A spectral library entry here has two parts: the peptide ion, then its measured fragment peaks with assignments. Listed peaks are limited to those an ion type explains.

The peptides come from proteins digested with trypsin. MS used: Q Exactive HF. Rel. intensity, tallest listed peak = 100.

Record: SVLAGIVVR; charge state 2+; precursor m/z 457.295
112.087,2[Imm-R-NH3] 157.133,13[int(LA-CO)] 158.092,2[y(1)-NH3] 159.112,100[a(2)] 171.148,2[int(VV-CO)]
175.118,19[y(1)] 185.128,9[int(LA)] 185.165,4[int(VL-CO)] 187.107,47[b(2)] 199.143,2[int(VV)]
213.158,3[int(VL)] 242.149,7[int(LAG)] 257.160,5[y(2)-NH3] 270.180,3[int(GIV)] 274.187,3[y(2)]
300.191,12[b(3)] 341.216,4[int(VLAG)] 355.234,2[int(LAGI)] 356.229,4[y(3)-NH3] 373.254,10[y(3)]
469.315,2[y(4)-NH3] 486.339,5[y(4)] 543.360,61[y(5)] 614.397,68[y(6)] 710.453,2[y(7)-NH3]
727.480,74[y(7)]
Chance of being right: 99%

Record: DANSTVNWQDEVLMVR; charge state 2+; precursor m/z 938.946
159.075,12[a(2)] 159.090,5[Imm-W] 175.118,30[y(1)] 184.071,5[int(NS-H2O)] 186.086,8[int(AN)]
187.071,18[b(2)] 202.081,8[int(NS)] 274.186,16[y(2)] 283.103,5[b(3)-H2O] 301.111,22[b(3)]
370.134,11[b(4)-H2O] 388.144,11[b(4)] 405.226,25[y(3)] 471.182,24[b(5)-H2O] 472.168,6[b(5)-NH3]
489.192,4[b(5)] 518.311,28[y(4)] 570.253,12[b(6)-H2O] 588.260,4[b(6)] 617.378,16[y(5)]
746.422,24[y(6)] 861.449,34[y(7)] 930.431,5[prec-NH3++] 972.473,9[y(8)-NH3] 989.504,53[y(8)]
1175.585,51[y(9)] 1272.598,13[y(10)-NH3] 1289.628,100[y(10)] 1388.695,33[y(11)] 1489.741,14[y(12)]
Chance of being right: 99%

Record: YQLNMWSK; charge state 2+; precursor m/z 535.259
101.071,6[Imm-Q] 129.102,27[y(1)-H2O] 130.086,11[y(1)-NH3] 136.075,100[Imm-Y] 147.113,16[y(1)]
159.091,14[Imm-W] 234.144,14[y(2)] 275.102,6[b(2)-NH3] 292.128,15[b(2)] 420.221,10[y(3)]
551.261,7[y(4)] 665.306,8[y(5)] 778.392,21[y(6)] 889.421,8[y(7)-NH3]
Chance of being right: 99%

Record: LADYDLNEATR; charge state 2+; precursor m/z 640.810
136.075,27[Imm-Y] 157.133,49[a(2)] 158.092,14[y(1)-NH3] 175.118,100[y(1)] 185.128,31[b(2)]
300.153,29[b(3)] 590.290,27[y(5)] 703.367,40[y(6)] 818.399,45[y(7)] 981.459,35[y(8)]
1096.483,62[y(9)] 1167.527,29[y(10)]
Chance of being right: 99%